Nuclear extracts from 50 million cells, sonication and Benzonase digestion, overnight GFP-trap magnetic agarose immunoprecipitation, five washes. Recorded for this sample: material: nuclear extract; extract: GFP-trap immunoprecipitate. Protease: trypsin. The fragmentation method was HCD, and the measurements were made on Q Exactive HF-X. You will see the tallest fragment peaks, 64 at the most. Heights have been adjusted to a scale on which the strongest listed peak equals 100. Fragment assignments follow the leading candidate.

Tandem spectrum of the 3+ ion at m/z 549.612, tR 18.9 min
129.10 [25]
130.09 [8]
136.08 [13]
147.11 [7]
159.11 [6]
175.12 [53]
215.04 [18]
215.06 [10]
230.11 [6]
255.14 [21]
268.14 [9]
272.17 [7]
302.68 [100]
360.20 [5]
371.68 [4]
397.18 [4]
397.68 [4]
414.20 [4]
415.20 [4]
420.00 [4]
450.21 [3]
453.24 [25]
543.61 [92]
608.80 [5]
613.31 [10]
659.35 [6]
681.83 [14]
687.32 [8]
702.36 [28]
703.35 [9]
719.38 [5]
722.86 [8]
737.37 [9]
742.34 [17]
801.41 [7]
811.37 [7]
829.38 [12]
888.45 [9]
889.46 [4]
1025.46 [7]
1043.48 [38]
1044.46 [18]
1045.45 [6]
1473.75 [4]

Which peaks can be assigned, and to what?
175.12 = y(1), 268.14 = b(2)-NH3, 302.68 = y(5)^2, 371.68 = b(6)^2, 397.18 = b(3)-NH3, 414.20 = b(3), 415.20 = b(7)^2, 453.24 = y(8)^2, 543.61 = p-H2O^3, 608.80 = y(11)-NH3^2, 613.31 = b(5), 681.83 = y(12)^2, 687.32 = b(12)^2, 702.36 = y(6)-NH3, 719.38 = y(6), 742.34 = b(6), 811.37 = b(7)-H2O, 829.38 = b(7), 888.45 = y(8)-NH3, 1025.46 = b(9)-H2O, 1043.48 = b(9)

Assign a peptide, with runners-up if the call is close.
QREQAESVDSSRVR (firm, 99%)

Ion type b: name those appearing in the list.
b3, b5, b6, b7, b9 and b12.

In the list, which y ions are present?
y1, y5, y6, y8 and y12.

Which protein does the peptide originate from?
Zinc finger CCCH domain-containing protein 13 (Zc3h13, E9Q784), residues 996 to 1009.